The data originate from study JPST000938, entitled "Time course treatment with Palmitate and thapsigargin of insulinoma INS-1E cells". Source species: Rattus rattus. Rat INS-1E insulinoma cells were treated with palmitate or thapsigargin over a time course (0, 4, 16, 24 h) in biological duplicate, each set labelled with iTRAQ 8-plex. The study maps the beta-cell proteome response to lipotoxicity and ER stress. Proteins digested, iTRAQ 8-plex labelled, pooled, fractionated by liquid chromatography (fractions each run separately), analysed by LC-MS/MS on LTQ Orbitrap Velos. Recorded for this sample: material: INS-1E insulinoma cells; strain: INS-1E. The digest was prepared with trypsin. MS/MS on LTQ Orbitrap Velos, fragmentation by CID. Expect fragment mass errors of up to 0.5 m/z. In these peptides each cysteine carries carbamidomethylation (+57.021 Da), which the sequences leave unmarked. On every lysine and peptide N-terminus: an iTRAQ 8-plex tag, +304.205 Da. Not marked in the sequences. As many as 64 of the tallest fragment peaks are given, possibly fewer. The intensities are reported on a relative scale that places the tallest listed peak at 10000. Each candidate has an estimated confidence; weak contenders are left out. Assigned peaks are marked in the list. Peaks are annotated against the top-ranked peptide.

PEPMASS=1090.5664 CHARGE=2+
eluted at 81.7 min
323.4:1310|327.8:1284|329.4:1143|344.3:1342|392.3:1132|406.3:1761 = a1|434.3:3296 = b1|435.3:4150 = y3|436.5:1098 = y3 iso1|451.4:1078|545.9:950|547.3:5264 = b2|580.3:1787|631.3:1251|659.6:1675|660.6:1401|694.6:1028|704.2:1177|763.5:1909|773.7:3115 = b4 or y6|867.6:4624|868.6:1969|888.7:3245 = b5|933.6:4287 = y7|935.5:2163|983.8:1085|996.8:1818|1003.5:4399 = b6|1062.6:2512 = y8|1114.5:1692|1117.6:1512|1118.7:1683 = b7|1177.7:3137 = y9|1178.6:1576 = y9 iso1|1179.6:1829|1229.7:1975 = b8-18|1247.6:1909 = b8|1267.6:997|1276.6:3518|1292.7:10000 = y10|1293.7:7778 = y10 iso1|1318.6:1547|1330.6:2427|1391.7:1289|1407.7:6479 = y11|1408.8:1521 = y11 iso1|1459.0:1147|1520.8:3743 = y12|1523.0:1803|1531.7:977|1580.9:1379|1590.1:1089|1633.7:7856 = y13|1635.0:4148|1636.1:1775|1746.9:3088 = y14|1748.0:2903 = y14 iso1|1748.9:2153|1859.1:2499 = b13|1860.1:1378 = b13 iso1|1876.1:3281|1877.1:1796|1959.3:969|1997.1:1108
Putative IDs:
1. EIILDDDECPLQIFR (confidence 0.99)
Elemental formula: C89[13C]7H154N23[15N]O31S
Precursor mass error: +2.1 ppm
Matched intensity: 58%
Bonds covered: 10 of 14
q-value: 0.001
Residues whose order the peaks leave open: C9-Q12, F14-R15